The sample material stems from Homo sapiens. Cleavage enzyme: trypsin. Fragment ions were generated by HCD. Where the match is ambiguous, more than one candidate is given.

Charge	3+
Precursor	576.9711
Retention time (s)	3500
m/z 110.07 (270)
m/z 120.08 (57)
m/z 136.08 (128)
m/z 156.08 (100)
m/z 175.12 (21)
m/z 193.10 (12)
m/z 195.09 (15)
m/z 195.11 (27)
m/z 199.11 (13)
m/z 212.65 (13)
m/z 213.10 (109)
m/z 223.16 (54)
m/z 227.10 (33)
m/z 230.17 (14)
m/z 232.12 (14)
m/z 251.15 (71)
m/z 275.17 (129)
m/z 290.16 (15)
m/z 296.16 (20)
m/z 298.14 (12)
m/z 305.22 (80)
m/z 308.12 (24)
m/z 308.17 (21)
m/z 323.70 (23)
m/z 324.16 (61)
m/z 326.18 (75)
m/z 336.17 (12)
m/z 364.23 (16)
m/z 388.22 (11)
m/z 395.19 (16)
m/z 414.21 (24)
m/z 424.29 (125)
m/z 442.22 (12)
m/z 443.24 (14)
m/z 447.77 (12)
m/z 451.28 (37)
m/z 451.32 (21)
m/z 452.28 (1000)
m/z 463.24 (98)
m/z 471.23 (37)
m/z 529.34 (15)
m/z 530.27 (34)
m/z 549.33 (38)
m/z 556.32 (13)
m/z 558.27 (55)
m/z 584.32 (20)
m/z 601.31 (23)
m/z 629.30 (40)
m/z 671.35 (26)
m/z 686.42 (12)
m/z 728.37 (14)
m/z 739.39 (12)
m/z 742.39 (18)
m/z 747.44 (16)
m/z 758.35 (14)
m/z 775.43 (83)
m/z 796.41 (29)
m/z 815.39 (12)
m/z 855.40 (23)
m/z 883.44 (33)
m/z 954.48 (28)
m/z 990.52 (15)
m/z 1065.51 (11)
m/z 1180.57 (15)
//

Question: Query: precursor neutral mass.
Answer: 1727.891 Da, obtained as 3 × (m/z − 1.00728).

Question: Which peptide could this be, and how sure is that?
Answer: (tmtpro)-FPPEASGYLHIGH
Estimated probability: 99%

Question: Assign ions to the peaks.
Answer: imm(H) 110.07; imm(F) 120.08; imm(Y) 136.08; y1 156.08; y2-H2O 195.09; int PP 195.11; int PE-CO 199.11; y2 213.10; int LH-CO 223.16; int PE 227.10; y4++ 232.12; int LH 251.15; int PEA 298.14; cleaved tag 305.22; int SGY 308.12; y3-H2O 308.17; int PPE 324.16; y3 326.18; int LHI 364.23; int PPEA 395.19; int YLH 414.21; a1 424.29; y8++ 442.22; b1 452.28; y4 463.24; int GYLH 471.23; b2 549.33; y6 739.39; a4 747.44; b4 775.43; y7 796.41; y8 883.44; y9 954.48; b7 990.52; y10-H2O 1065.51; y11 1180.57